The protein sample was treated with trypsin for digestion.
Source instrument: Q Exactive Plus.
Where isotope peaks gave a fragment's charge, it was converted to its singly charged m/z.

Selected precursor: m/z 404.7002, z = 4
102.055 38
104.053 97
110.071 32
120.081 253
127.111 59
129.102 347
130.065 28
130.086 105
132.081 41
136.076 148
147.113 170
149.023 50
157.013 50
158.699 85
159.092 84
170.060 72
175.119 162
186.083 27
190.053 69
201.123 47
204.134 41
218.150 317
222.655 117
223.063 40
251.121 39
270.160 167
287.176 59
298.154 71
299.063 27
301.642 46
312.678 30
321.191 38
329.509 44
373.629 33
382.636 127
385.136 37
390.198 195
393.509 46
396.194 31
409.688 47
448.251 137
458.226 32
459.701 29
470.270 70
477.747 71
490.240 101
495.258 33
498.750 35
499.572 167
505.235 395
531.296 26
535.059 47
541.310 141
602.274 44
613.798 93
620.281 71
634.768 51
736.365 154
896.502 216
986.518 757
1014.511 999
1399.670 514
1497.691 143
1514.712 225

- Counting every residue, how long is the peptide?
  It has 15 residues.

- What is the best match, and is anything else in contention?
  DGRFEGRPVPDGDAK [very strong]

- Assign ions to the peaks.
  102.06 immonium E, 120.08 immonium F, 129.10 y1-H2O, 130.09 y1-NH3, 147.11 y1, 201.12 y2-NH3, 218.15 y2, 301.64 y6 2+, 385.14 internal PDGD, 390.20 y4, 458.23 b8 2+, 490.24 internal GRFE, 498.75 b9-H2O 2+, 602.27 y6, 613.80 b11 2+, 986.52 a9, 1014.51 b9

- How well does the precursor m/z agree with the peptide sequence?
  Calculation gives m/z 404.7010, hence an error of -2.1 ppm.

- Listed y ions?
  y1, y2, y4 and y6.

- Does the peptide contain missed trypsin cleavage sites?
  After R3; 1 in total.